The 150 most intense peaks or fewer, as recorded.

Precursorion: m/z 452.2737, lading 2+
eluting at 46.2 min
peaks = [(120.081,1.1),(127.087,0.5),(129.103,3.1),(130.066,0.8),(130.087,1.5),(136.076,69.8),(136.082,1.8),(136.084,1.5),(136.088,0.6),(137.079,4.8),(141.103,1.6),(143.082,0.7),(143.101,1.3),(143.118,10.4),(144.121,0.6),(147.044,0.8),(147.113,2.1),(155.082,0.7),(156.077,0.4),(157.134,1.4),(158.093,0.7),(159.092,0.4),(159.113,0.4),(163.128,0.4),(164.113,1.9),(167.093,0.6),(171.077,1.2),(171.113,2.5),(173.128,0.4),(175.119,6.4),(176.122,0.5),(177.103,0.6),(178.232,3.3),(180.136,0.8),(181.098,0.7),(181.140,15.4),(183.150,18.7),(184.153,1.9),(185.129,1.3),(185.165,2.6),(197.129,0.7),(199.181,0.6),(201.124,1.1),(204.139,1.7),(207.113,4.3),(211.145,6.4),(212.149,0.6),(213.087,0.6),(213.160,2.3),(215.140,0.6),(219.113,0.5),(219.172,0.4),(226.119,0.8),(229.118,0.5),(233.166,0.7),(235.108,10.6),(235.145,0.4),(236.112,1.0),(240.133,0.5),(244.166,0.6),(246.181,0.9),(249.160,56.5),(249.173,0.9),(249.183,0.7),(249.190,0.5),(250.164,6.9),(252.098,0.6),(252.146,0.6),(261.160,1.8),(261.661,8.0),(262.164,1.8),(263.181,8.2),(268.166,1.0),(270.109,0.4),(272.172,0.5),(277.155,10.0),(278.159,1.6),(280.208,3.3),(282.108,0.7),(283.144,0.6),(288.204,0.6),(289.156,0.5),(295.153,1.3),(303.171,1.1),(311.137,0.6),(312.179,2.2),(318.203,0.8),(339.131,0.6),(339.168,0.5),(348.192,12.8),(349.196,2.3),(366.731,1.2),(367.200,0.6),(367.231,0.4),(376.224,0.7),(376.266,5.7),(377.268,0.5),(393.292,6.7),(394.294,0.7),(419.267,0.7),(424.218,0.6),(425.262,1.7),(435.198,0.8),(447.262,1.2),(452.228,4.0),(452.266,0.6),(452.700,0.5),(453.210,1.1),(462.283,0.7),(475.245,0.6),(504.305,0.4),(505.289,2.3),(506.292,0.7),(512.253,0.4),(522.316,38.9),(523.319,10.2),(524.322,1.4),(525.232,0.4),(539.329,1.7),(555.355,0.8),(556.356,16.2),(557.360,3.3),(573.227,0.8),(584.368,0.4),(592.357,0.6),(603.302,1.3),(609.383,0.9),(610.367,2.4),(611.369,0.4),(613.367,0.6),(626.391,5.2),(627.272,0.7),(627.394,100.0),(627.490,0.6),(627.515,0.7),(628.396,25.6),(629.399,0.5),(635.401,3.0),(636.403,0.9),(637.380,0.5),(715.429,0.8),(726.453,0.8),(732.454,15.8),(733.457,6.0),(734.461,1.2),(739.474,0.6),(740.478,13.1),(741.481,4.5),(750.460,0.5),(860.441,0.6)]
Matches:
  YIAYLVR[Label:13C(6)] [99%]
Mods: a heavy SILAC label on R7
Molecular formula: C38[13C]6H68N10O10
Theoretical neutral mass: 902.5321 Da
Error: +0.8 ppm
Explained intensity: 62%
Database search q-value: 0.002
Interpreted peaks: [(181.140, "y1"), (280.208, "y2"), (393.292, "y3"), (556.356, "y4"), (627.394, "y5"), (740.478, "y6"), (277.155, "b2"), (348.192, "b3"), (163.128, "y1-H2O"), (164.113, "y1-NH3"), (263.181, "y2-NH3"), (376.266, "y3-NH3"), (539.329, "y4-NH3"), (610.367, "y5-NH3"), (249.160, "a2"), (157.134, "IA-CO internal"), (185.129, "IA internal"), (185.165, "LV-CO internal"), (207.113, "AY-CO internal"), (213.160, "LV internal"), (235.108, "AY internal"), (376.224, "YLV internal"), (447.262, "AYLV internal"), (136.076, "Imm-Y"), (236.112, "AY internal isotope"), (278.159, "b2 isotope"), (349.196, "b3 isotope"), (377.268, "y3-NH3 isotope"), (394.294, "y3 isotope"), (557.360, "y4 isotope"), (611.369, "y5-NH3 isotope"), (628.396, "y5 isotope"), (629.399, "y5 2nd isotope"), (741.481, "y6 isotope")]

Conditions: This one is from Homo sapiens. Sample details: material: nucleus pulposus; clinical group: adolescent idiopathic scoliosis (young, non-degenerated); treatment: ex vivo explant culture with heavy arginine and lysine in hypoxia (1% oxygen); time: 7 days; medium: arginine- and lysine-free alpha-MEM with 10% dialysed FBS, Arg6 and Lys4. The proteins underwent trypsin digestion. How were the spectra acquired? On Orbitrap Fusion Lumos, using HCD.